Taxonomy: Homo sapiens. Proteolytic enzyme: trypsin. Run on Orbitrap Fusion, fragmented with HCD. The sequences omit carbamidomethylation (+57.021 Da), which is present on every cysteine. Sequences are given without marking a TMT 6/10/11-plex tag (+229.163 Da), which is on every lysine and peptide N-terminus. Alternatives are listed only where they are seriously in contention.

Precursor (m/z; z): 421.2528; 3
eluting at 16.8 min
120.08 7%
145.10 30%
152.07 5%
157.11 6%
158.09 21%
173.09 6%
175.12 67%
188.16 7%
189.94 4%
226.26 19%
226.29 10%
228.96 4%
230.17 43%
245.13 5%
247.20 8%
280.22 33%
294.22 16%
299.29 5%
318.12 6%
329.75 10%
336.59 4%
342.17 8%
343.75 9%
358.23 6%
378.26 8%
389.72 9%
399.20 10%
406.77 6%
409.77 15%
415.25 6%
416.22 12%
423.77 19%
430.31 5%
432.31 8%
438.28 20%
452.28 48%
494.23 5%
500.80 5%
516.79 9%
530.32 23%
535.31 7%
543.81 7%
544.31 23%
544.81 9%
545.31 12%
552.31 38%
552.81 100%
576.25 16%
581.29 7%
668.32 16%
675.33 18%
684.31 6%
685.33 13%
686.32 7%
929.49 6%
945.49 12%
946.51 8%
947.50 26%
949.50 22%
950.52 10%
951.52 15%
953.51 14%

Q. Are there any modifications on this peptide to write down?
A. None to report.

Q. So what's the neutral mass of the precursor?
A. Using (m/z − 1.00728) × 3, the mass is 1260.737 Da.

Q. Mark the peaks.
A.
175.12 → y1 +R
416.22 → y4 +GPS
576.25 → y5 +C
675.33 → y6 +V
294.22 → b1++ +K
343.75 → b2++ +V
423.77 → b3++ +C
452.28 → b4++ +G
500.80 → b5++ +P
544.31 → b6++ +S
157.11 → y1-H2O
158.09 → y1-NH3
245.13 → y2-NH3
342.17 → y3-NH3
399.20 → y4-NH3
535.31 → b6-H2O++
415.25 → parent-H2O+++
230.17 → cleaved tag

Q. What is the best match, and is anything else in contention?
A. KVCGPSR (99%)

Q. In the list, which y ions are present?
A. y1, y4, y5 and y6.

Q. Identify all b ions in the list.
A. b1, b2, b3, b4, b5 and b6.

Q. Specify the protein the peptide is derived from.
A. Vacuolar protein sorting-associated protein 4A (VPS4A, Q9UN37), residues 357 to 363.

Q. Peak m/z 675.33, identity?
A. That peak, m/z 675.33, is y6: the last 6 residues (VCGPSR), charge 1+.